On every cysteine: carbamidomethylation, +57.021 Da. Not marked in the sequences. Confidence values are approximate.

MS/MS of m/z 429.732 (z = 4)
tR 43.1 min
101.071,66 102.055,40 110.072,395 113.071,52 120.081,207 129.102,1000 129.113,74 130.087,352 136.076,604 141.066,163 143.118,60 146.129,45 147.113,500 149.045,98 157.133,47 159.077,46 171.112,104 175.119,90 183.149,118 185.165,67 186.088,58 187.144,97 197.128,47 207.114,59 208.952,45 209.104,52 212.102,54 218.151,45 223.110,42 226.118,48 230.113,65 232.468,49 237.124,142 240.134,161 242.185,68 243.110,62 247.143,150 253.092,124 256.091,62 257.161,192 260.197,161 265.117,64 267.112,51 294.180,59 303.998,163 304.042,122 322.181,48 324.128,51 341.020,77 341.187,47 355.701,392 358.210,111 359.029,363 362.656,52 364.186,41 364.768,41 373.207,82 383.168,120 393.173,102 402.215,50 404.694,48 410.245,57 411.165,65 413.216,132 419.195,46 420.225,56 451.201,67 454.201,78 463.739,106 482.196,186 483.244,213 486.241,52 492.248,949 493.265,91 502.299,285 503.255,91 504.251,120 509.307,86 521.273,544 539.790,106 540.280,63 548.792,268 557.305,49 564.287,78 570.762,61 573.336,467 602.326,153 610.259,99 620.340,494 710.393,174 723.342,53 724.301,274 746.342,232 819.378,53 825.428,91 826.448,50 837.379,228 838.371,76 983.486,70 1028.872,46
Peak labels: 147.113 is y1, 260.197 is y2, 502.299 is y5, 573.336 is y6, 710.393 is y7, 355.701 is y7²⁺, 825.428 is y8, 413.216 is y8²⁺, 463.739 is y9²⁺, 983.486 is y10, 492.248 is y10²⁺, 548.792 is y11²⁺, 257.161 is b2, 358.210 is b3, 521.273 is b4, 620.340 is b5, 486.241 is b14³⁺, 129.102 is y1-H2O, 130.087 is y1-NH3, 242.185 is y2-H2O, 483.244 is y10-H2O²⁺, 539.790 is y11-H2O²⁺, 540.280 is y11-NH3²⁺, 240.134 is b2-NH3, 120.081 is b2-H2O²⁺, 341.187 is b3-NH3, 503.255 is b4-H2O, 504.251 is b4-NH3, 602.326 is b5-H2O, 141.066 is internal-GT-H2O, 143.118 is internal-IG-CO, 159.077 is internal-GT, 171.112 is internal-IG, 186.088 is internal-AN, 209.104 is internal-HA, 212.102 is internal-QT-H2O, 230.113 is internal-QT, 237.124 is internal-TY-CO, 243.110 is internal-GAN, 253.092 is internal-DH, 265.117 is internal-TY, 324.128 is internal-DHA, 364.186 is internal-TYV, 411.165 is internal-GTDH, 101.071 is imm Q, 110.072 is imm H, 136.076 is imm Y
Call: KQTYVIGTDHAGANLK (confident)
PTMs: none
Backbone bonds with an ion: 12 of 15
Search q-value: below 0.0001

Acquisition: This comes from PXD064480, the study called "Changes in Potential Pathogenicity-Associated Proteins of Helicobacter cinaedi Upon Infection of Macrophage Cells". The biological material was derived from Helicobacter cinaedi CCUG 18818 = ATCC BAA-847. Experimental condition: strain: ATCC BAA-847. Protease for the digest: trypsin. Which instrument? Q Exactive HF.